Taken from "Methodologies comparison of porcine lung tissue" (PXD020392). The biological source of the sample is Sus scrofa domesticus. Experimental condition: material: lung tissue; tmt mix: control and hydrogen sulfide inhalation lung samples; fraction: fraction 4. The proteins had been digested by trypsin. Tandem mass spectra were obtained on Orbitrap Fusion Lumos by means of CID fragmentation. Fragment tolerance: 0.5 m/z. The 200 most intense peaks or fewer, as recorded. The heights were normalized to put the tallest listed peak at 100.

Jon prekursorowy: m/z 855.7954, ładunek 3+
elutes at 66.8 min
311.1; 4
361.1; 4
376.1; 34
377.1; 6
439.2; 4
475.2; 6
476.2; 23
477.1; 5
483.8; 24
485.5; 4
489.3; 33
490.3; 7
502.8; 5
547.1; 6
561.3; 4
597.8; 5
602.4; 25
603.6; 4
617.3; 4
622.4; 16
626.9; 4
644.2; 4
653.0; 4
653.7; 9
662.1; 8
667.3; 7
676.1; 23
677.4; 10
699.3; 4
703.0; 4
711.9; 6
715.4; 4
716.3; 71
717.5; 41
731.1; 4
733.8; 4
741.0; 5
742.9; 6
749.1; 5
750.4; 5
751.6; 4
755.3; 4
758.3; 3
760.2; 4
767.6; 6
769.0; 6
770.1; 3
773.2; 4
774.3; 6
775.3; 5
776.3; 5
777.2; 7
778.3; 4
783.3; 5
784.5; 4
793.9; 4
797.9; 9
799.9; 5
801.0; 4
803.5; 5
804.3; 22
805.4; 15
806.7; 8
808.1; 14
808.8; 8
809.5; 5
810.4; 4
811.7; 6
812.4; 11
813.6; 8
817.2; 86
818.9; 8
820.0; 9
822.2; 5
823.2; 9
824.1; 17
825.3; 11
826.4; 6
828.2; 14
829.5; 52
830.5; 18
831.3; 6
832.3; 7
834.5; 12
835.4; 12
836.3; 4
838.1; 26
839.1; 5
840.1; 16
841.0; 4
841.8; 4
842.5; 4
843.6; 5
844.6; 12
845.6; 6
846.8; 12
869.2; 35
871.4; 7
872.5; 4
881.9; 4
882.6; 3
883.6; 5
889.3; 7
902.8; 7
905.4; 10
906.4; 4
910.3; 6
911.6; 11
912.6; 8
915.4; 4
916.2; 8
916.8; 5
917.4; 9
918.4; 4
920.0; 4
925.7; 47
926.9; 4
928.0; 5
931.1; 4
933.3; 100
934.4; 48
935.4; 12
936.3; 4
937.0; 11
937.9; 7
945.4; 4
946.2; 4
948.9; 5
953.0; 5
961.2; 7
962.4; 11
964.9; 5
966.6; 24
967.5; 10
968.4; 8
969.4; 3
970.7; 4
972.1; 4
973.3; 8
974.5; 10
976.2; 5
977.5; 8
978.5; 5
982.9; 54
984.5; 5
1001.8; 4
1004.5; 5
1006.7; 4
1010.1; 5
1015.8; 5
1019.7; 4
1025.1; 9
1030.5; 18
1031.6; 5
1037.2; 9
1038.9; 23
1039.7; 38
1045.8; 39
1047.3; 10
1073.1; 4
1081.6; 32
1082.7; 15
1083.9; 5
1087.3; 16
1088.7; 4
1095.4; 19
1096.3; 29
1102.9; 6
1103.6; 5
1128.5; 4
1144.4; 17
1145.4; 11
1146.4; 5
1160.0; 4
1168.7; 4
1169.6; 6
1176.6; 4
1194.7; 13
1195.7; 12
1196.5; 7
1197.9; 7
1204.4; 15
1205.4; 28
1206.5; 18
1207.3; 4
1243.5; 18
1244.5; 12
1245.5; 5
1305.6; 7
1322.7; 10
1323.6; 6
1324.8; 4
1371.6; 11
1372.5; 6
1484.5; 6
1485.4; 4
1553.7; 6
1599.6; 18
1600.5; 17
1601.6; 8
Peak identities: 376.1 [y1]; 489.3 [y2]; 602.4 [y3]; 716.3 [y4]; 829.5 [y5]; 966.6 [y6]; 483.8 [y6++]; 1081.6 [y7]; 1194.7 [y8]; 1322.7 [y9]; 817.2 [y12++]; 1045.8 [y16++]; 361.1 [b1]; 476.2 [b2]; 547.1 [b3]; 676.1 [b4]; 804.3 [b5]; 933.3 [b6]; 1144.4 [b8]; 1243.5 [b9]; 622.4 [b9++]; 1371.6 [b10]; 1599.6 [b12]; 869.2 [b13++]; 925.7 [b14++]; 982.9 [b15++]; 1038.9 [b16++]; 1095.4 [b17++]; 377.1 [y1 13C]; 477.1 [b2 13C]; 490.3 [y2 13C]; 603.6 [y3 13C]; 717.5 [y4 13C]; 830.5 [y5 13C]; 934.4 [b6 13C]; 967.5 [y6 13C]; 1082.7 [y7 13C]; 1145.4 [b8 13C]; 1195.7 [y8 13C]; 1244.5 [b9 13C]; 1323.6 [y9 13C]; 1372.5 [b10 13C]; 1600.5 [b12 13C]
Leading candidate: [+229.1629]-MDAEQEPNVQLDHLNLLK[+229.1629], probability 0.99
Modified residues: a TMT 6/10/11-plex tag on the N-terminus and a TMT 6/10/11-plex tag on K18
Elemental formula: C106[13C]8H187N27[15N]2O35S
Theoretical neutral mass: 2564.3674 Da
Mass error: -1.2 ppm
Taxon: Sus scrofa
Stretches of unproven order: P7-N8